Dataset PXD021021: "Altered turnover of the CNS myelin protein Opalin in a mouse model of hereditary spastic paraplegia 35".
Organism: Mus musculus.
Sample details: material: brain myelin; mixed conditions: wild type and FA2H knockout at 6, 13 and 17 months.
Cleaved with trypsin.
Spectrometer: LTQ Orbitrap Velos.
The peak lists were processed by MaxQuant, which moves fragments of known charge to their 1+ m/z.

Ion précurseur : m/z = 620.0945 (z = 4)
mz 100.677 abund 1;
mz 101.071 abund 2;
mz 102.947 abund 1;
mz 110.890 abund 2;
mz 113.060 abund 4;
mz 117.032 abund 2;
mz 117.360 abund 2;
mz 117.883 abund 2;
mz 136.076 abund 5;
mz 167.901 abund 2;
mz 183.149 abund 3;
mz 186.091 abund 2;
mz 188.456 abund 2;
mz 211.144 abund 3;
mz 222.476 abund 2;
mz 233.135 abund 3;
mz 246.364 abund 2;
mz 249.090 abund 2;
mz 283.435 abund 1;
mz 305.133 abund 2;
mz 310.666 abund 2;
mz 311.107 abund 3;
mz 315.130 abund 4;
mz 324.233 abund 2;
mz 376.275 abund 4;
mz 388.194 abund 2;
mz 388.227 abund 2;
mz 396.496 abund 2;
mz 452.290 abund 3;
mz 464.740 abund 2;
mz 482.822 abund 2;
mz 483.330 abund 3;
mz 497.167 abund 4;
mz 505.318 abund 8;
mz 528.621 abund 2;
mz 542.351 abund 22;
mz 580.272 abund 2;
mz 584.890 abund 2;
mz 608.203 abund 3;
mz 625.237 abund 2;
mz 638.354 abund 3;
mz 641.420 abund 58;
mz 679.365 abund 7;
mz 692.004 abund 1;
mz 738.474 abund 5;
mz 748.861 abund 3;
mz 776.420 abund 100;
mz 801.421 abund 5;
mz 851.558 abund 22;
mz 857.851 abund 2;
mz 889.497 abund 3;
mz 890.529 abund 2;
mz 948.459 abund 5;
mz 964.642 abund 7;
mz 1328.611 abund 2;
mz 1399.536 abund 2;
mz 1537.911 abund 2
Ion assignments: y1 at 376.275 | y2 at 505.318 | y3 at 679.365 | y4 at 776.420 | y5 at 889.497 | b4 at 542.351 | b5 at 641.420 | b6 at 738.474 | b7 at 851.558 | b8 at 964.642 | y10-NH3²⁺ at 748.861 | internal PL-CO at 183.149 | internal PL at 211.144 | internal YM(+15.99) at 311.107 | internal QGE at 315.130 | internal PLIQ at 452.290 | internal GEYM(+15.99) at 497.167 | internal PLIQGE at 638.354 | immonium Q at 101.071 | immonium Y at 136.076
Sequence: (+229.16)-AIGAVPLIQGEYM(+15.99)IPC(+71.04)EK(+229.16) (0.99)
Monoisotopic mass: 2476.3475 Da | Share of listed intensity explained: 78% | Bonds covered: 10 of 17 | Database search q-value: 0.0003 | Measured neutral mass: 2476.349 Da | Residues the ladder does not order: A1-A4, Q9-M13